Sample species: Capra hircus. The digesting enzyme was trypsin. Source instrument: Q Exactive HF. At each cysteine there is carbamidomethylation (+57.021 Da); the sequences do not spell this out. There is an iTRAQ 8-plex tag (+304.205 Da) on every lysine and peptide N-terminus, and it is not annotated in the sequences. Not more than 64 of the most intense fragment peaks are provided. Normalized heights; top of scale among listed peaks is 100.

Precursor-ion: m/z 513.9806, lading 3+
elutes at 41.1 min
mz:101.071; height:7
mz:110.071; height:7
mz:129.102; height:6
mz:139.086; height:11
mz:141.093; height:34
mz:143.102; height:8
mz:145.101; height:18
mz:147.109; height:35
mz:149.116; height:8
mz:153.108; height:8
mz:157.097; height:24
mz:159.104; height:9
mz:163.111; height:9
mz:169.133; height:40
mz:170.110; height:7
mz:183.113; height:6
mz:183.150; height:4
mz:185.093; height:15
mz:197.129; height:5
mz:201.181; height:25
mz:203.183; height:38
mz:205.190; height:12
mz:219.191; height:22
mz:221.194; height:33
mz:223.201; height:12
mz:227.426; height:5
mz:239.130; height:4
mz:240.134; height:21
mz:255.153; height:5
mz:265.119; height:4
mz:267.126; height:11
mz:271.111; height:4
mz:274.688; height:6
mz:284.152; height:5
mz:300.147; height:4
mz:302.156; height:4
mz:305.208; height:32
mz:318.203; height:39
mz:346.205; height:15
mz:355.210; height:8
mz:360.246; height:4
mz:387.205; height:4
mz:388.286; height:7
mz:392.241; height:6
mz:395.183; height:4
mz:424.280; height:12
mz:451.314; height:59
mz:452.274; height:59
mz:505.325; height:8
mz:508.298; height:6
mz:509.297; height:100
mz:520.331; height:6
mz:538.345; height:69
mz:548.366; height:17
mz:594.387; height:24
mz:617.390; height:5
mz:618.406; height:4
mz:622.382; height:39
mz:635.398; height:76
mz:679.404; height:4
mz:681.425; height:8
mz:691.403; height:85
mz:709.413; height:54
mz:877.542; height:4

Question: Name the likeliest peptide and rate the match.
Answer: {"FGISPVPSK": "high"}

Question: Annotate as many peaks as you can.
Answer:
  451.314 y1
  538.345 y2
  635.398 y3
  318.203 y3++
  452.274 b1
  509.297 b2
  622.382 b3
  709.413 b4
  520.331 y2-H2O
  617.390 y3-H2O
  691.403 b4-H2O
  424.280 a1
  594.387 a3
  508.298 precursor-NH3+++
  305.208 intact tag